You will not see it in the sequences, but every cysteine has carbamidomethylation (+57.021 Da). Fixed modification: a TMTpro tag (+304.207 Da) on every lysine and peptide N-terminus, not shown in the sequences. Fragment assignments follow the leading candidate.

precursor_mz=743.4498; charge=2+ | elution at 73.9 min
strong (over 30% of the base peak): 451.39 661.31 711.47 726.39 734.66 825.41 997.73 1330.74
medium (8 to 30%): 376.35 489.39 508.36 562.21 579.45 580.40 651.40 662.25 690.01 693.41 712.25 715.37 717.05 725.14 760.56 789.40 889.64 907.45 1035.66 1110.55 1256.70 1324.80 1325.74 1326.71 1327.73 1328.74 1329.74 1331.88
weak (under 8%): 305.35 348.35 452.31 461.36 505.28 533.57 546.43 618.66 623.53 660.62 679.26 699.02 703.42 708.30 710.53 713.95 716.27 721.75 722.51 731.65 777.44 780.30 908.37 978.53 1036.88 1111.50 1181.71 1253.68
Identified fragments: a1 at 348.35 | b1 at 376.35 | y1 at 451.39 | y1 isotope at 452.31 | a2 at 461.36 | b2 at 489.39 | b3 at 546.43 | y2 at 579.45 | b4 at 661.31 | b4 isotope at 662.25 | y3 at 726.39 | precursor-H2O++ at 734.66 | b5 at 760.56 | y4 at 825.41 | b6-H2O at 889.64 | b6 at 907.45 | b6 isotope at 908.37 | y6 at 997.73 | b7 at 1035.66 | y7 at 1110.55 | y7 isotope at 1111.50
Best match: AIGDVFQK - high, 99%
Modified residues: only the fixed ones
Molecular formula: C56[13C]14H114N12[15N]4O18
Precursor error: +0.2 ppm
Explained intensity: 47%
Protein: Protein phosphatase 1F (PPM1F, P49593)

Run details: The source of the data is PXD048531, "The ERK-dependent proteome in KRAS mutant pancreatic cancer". Sample source (organism): Homo sapiens. Conditions of this sample: material: cultured cells; health: pancreatic ductal adenocarcinoma (KRAS mutant); extract: total peptides (global proteome); multiplexed conditions: SCH772984 1 uM vs vehicle (DMSO), 1 h and 24 h; fraction: 16. The digesting enzyme was trypsin. The fragmentation method was CID, and the measurements were made on Orbitrap Fusion Lumos. The fragment scans are low resolution (about ±0.5 m/z).